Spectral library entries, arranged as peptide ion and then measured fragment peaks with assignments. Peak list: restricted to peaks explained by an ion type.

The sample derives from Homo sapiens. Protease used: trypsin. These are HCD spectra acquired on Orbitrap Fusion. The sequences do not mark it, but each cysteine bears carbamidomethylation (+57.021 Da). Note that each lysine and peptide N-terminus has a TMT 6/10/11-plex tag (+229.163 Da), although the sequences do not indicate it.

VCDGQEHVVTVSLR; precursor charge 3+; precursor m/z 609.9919
102.055	4 [Imm-E]
110.071	63 [Imm-H]
158.092	4 [y1-NH3]
175.119	15 [y1]
209.140	6 [int HV-CO]
230.170	21 [tag ion]
237.135	5 [int HV]
267.109	4 [int EH]
329.239	8 [b1]
358.208	4 [y3-NH3]
375.234	6 [y3]
455.777	13 [y8 2+]
474.303	5 [y4]
489.269	4 [b2]
519.238	3 [b7-H2O 2+]
519.730	6 [b7-NH3 2+]
528.243	68 [b7 2+]
575.351	34 [y5]
577.775	19 [b8 2+]
603.988	5 [prec-H2O 3+]
604.294	26 [b3]
612.840	8 [y11 2+]
627.311	6 [b9 2+]
661.318	12 [b4]
668.828	8 [b10-H2O 2+]
674.420	100 [y6]
750.370	4 [y13 2+]
761.382	10 [a5]
773.488	63 [y7]
789.377	35 [b5]
890.424	10 [a6]
901.398	3 [b6-NH3]
910.548	19 [y8]
918.419	86 [b6]
1039.593	6 [y9]
1055.477	4 [b7]
Probability correct: 99%

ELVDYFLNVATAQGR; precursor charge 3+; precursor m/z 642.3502
120.081	69 [Imm-F]
136.076	34 [Imm-Y]
175.119	7 [y1]
186.123	7 [int NV-CO]
200.103	3 [int AQ]
214.119	3 [int NV]
228.134	8 [int LN]
230.170	15 [tag ion]
232.141	4 [y2]
233.165	5 [int FL-CO]
261.159	4 [int FL]
343.171	3 [y3-NH3]
359.212	3 [b1]
360.199	5 [y3]
431.235	12 [y4]
472.297	7 [b2]
532.283	38 [y5]
571.365	9 [b3]
585.309	4 [y6-H2O]
586.296	3 [y6-NH3]
603.321	91 [y6]
636.673	3 [prec-NH3 3+]
686.393	83 [b4]
702.390	25 [y7]
799.407	10 [y8-NH3]
816.433	47 [y8]
821.463	7 [a5]
849.456	100 [b5]
912.491	5 [y9-NH3]
929.517	14 [y9]
968.526	11 [a6]
996.524	81 [b6]
1109.612	12 [b7]
1223.653	11 [b8]
Probability correct: 99%

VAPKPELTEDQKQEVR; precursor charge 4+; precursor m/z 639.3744
175.119	30 [y1]
230.170	48 [tag ion]
274.187	73 [y2]
329.238	25 [b1]
400.275	23 [b2]
427.796	43 [b4 2+]
508.806	100 [y6 2+]
540.843	30 [b6 2+]
566.320	13 [y7 2+]
635.119	10 [prec-NH3 4+]
635.371	20 [prec-NH3 4+ isotope]
712.432	20 [b9 2+]
718.095	18 [b13 3+]
719.074	43 [y14 3+]
742.754	52 [y15 3+]
761.106	93 [b14 3+]
769.945	67 [b10 2+]
794.128	21 [b15 3+]
794.458	39 [b15 3+ isotope]
850.955	37 [y12 2+]
Probability correct: 99%

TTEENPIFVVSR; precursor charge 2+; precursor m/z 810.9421
120.081	13 [Imm-F]
175.119	43 [y1]
230.170	88 [tag ion]
245.124	10 [y2-NH3]
262.151	8 [y2]
303.223	16 [a1]
331.217	28 [b1]
344.192	7 [y3-NH3]
361.220	9 [y3]
432.266	13 [b2]
460.289	9 [y4]
533.314	9 [a3]
561.308	25 [b3]
607.358	8 [y5]
690.350	33 [b4]
776.400	10 [a5]
801.940	51 [prec-H2O 2+]
802.440	66 [prec-H2O 2+ isotope]
804.395	100 [b5]
817.493	38 [y7]
931.536	34 [y8]
986.535	7 [a7]
1014.531	32 [b7]
1060.580	30 [y9]
1161.599	29 [b8]
1189.619	20 [y10]
1260.662	16 [b9]
1290.673	42 [y11]
Probability correct: 99%